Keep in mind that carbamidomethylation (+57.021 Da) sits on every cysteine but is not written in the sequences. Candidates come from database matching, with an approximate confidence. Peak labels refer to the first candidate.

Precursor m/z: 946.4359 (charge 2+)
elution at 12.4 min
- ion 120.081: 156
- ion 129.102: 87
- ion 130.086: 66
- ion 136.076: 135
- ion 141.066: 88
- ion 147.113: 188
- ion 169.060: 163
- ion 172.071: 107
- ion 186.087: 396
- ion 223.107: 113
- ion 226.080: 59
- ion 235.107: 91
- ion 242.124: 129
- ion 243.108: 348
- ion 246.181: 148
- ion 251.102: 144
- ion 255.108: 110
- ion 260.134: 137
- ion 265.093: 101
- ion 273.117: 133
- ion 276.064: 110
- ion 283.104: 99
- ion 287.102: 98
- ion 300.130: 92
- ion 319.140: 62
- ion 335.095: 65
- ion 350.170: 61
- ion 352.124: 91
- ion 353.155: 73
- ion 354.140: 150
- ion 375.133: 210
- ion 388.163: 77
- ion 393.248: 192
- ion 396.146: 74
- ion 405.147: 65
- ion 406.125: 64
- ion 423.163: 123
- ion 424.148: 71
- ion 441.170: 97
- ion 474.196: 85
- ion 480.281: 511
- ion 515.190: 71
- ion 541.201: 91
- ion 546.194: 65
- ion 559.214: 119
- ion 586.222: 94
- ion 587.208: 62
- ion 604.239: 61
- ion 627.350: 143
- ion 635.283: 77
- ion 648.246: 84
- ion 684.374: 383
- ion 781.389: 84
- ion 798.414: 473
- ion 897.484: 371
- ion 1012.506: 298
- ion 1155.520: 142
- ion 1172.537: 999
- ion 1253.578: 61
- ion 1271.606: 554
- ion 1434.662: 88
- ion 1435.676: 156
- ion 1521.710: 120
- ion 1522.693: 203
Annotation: 147.11 y1 +K | 246.18 y2 +V | 393.25 y3 +F | 480.28 y4 +S | 627.35 y5 +F | 684.37 y6 +G | 798.41 y7 +N | 897.48 y8 +V | 1012.51 y9 +D | 1172.54 y10 +C | 1271.61 y11 +V | 1434.66 y12 +Y | 1521.71 y13 +S | 186.09 b2 +AN | 243.11 b3 +G | 129.10 y1-H2O | 130.09 y1-NH3 | 781.39 y7-NH3 | 1155.52 y10-NH3 | 169.06 b2-NH3 | 226.08 b3-NH3 | 353.16 b4-H2O | 354.14 b4-NH3 | 441.17 b5-NH3 | 604.24 b6-NH3 | 172.07 internal NG | 223.11 internal SY-CO | 235.11 internal FS | 251.10 internal SY | 255.11 internal GQS-H2O | 273.12 internal GQS | 276.06 internal CD | 300.13 internal NGQ | 319.14 internal NGF | 350.17 internal SYV | 375.13 internal VCD | 120.08 immonium F | 136.08 immonium Y
Potential peptides:
#1 ANGQSYVCDVNGFSFVK: 99%
Elemental formula: C83H122N22O27S; Error: +0.1 ppm; Cleavages seen: 15 of 16; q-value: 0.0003

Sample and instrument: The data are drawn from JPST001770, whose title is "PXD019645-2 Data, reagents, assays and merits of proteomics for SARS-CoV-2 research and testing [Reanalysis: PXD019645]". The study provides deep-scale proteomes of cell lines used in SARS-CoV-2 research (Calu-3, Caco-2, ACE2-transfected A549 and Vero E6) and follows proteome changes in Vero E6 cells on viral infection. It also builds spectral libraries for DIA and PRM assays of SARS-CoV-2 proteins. The enzyme used for digestion was trypsin. Measured on Orbitrap Fusion Lumos.